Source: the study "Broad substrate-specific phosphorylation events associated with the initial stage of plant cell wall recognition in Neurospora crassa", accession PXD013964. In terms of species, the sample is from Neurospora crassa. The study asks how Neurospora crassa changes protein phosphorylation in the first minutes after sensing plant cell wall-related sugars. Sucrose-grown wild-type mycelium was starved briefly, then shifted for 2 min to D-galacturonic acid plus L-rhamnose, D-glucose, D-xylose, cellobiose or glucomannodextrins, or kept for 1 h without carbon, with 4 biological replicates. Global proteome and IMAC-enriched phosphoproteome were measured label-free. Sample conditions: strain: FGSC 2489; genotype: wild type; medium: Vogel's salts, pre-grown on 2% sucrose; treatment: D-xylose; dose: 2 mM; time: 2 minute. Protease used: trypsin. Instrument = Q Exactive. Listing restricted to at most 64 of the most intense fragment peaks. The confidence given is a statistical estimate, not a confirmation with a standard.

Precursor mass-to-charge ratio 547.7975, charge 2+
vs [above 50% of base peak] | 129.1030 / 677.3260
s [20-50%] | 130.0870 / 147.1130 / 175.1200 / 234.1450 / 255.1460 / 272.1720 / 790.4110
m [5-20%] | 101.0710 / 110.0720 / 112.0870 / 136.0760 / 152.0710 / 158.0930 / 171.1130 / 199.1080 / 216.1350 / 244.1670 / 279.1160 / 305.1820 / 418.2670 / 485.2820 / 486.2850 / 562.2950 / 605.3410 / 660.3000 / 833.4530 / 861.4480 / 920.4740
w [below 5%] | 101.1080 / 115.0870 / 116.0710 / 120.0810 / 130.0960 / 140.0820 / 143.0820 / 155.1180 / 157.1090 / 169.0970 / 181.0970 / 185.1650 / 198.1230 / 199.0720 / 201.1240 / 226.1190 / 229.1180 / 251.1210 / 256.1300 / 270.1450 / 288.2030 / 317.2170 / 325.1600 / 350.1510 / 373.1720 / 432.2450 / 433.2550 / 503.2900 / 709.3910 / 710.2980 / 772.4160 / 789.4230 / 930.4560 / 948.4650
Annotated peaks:
- 147.1130: y1 +K
- 234.1450: y2 +S
- 305.1820: y3 +A
- 418.2670: y4 +I
- 433.2550: b3 +RIY
- 562.2950: b4 +E
- 677.3260: b5 +D
- 790.4110: b6 +I
- 861.4480: b7 +A
- 129.1030: y1-H2O
- 130.0870: y1-NH3
- 216.1350: y2-H2O
- 201.1240: y4-NH3++
- 920.4740: y8-H2O
- 660.3000: b5-NH3
- 833.4530: a7
- 229.1180: int(DI)
- 101.1080: imm. K
- 112.0870: imm. R-NH3
- 136.0760: imm. Y
Possible identities:
1. RIYEDIASK (0.99)
Chemical formula: C48H79N13O16
Error: +3.4 ppm
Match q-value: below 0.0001
From protein: Mannosyl-oligosaccharide glucosidase (NCU01768, Q7RU87)
Protein positions: 605-613
Residues whose order the peaks leave open: R1-Y3